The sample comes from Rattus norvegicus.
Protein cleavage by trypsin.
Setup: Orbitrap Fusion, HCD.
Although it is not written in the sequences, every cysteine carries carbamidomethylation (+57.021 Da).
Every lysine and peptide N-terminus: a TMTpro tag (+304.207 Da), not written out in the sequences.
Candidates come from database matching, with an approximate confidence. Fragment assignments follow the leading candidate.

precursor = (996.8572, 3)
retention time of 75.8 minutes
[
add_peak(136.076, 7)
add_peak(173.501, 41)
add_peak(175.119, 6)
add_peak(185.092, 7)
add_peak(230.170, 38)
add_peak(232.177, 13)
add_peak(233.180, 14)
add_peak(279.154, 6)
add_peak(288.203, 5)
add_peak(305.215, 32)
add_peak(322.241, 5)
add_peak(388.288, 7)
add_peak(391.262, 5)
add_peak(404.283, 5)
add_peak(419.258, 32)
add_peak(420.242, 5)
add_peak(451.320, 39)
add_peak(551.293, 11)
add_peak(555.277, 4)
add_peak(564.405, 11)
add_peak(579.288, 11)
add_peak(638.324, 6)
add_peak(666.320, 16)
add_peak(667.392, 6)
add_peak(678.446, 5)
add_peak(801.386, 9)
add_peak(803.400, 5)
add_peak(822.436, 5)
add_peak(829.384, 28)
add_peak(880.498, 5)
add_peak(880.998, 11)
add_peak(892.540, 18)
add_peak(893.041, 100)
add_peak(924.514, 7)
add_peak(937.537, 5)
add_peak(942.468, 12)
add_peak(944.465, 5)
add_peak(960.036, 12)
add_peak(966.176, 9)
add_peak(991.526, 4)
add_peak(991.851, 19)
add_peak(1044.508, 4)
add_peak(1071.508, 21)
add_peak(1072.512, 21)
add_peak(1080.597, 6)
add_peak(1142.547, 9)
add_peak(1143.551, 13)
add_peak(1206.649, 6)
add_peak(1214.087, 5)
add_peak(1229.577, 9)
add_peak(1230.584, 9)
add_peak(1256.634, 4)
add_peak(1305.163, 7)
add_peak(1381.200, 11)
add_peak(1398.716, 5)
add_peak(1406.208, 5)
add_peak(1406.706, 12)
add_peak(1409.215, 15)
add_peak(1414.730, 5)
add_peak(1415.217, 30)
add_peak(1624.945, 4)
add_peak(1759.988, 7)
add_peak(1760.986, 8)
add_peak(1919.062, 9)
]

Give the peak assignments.
- y1 +K, 451.32
- y2 +L, 564.41
- y3 +N, 678.45
- y8++, 667.39
- y12, 1759.99
- y12++, 880.50
- y16++, 1080.60
- b1 +N, 419.26
- b2 +C, 579.29
- b3 +S, 666.32
- b4 +Y, 829.38
- b5 +L, 942.47
- b6 +E, 1071.51
- b7 +A, 1142.55
- b8 +S, 1229.58
- a1, 391.26
- a2, 551.29
- a3, 638.32
- a4, 801.39
- internal PSLEQ, 555.28
- Y immonium, 136.08
- tag ion, 305.22
- b6 isotope, 1072.51
- b8 isotope, 1230.58
- y12 isotope, 1760.99

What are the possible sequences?
NCSYLEASPSLEQLREENLK
How sure: 99%
Next best: nothing close

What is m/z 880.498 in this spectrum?
Peak at m/z 880.498, assigned y12++: the last 12 residues (PSLEQLREENLK), charge 2+.

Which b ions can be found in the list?
b1, b2, b3, b4, b5, b6, b7 and b8.

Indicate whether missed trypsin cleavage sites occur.
1 missed: after R15.

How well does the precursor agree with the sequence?
The m/z should be 996.8579 in theory, so the error is -0.7 ppm.